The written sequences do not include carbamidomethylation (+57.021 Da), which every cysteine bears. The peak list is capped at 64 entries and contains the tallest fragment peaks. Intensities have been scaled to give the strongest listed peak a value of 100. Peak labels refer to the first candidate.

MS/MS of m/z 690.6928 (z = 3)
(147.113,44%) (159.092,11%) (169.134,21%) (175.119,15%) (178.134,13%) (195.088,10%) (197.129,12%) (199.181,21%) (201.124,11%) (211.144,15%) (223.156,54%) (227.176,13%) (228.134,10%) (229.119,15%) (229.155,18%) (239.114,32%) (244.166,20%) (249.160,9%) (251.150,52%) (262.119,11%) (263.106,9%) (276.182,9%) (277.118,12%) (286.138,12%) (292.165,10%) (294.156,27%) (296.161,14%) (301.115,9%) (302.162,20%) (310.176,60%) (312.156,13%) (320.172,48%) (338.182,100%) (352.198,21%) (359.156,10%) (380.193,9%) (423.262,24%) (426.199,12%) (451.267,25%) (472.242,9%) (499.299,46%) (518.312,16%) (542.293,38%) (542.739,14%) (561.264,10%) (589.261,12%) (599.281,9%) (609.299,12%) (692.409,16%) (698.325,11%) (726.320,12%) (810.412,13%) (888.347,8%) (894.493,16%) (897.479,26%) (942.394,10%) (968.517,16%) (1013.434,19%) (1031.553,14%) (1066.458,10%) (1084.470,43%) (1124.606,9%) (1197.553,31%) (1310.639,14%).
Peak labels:
- 147.113: y1 +K
- 310.176: y2 +Y
- 423.262: y3 +L
- 894.493: y8
- 1031.553: y9 +H
- 810.412: y14 2+
- 201.124: b2 +VT
- 338.182: b3 +H
- 451.267: b4 +L
- 292.165: y2-H2O
- 320.172: b3-H2O
- 312.156: PVD internal
- 352.198: THL internal
- 359.156: TDAA internal
- 426.199: PVDN internal
- 589.261: PVDNY internal
- 726.320: PVDNYH internal
Top hit: VTHLPVDNYHTDAAILYK
Confidence: probable
Elemental formula: C95H144N24O28 | Backbone bonds with an ion: 8 of 17 | Observed mass: 2069.057 Da

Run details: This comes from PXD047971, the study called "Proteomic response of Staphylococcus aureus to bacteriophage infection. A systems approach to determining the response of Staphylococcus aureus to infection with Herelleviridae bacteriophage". organism=Staphylococcus aureus. Cells were lysed with lysostaphin and deoxycholate, reduced with TCEP, alkylated with chloroacetamide, precipitated with chloroform-methanol, digested with trypsin and desalted on C18. Analysis was by nanoLC reversed-phase C18 on a Q Exactive HF-X with nano-ESI. For digestion, trypsin was used.